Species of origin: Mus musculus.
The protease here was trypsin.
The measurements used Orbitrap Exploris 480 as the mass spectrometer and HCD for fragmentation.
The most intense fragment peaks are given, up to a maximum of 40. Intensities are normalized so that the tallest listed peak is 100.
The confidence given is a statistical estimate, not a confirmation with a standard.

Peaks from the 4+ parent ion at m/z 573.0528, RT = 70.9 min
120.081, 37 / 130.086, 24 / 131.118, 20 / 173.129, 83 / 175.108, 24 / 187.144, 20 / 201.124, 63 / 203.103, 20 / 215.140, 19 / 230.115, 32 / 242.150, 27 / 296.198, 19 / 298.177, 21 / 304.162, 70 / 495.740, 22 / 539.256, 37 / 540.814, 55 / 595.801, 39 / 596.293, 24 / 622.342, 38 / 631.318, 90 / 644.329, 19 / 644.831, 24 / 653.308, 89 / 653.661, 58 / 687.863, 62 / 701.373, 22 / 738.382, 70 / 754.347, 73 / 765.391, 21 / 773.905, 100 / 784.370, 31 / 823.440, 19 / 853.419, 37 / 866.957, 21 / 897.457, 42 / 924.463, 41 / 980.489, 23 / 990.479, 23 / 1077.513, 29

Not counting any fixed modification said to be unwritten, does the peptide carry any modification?
Modifications to report: none.

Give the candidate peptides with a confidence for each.
LSLQDSVATLALSHVTPHDER [confident, 99%]

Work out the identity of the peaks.
* 773.905 = y14(2+)
* 631.318 = y11(2+)
* 653.308 = y5
* 173.129 = a2
* 754.347 = y6
* 304.162 = y2
* 738.382 = y13(2+)
* 201.124 = b2
* 687.863 = y12(2+)
* 897.457 = b9-H2O
* 924.463 = y17(2+)
* 595.801 = y10(2+)
* 853.419 = y7
* 539.256 = y9(2+)
* 1077.513 = y9
* 242.150 = internal-LQ
* 990.479 = y8
* 495.740 = y8(2+)
* 866.957 = y16(2+)
* 298.177 = internal-VTP
* 765.391 = y14-NH3(2+)
* 187.144 = internal-TL-CO
* 823.440 = y15(2+)
* 644.329 = b6
* 296.198 = b3-H2O
* 215.140 = internal-TL

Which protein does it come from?
Cell surface glycoprotein MUC18 (Mcam, Q8R2Y2), residues 94 to 114.

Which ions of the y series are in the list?
y2, y5, y6, y7, y8, y9, y10, y11, y12, y13, y14, y15, y16 and y17.

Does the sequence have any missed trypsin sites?
Missed cleavages: none.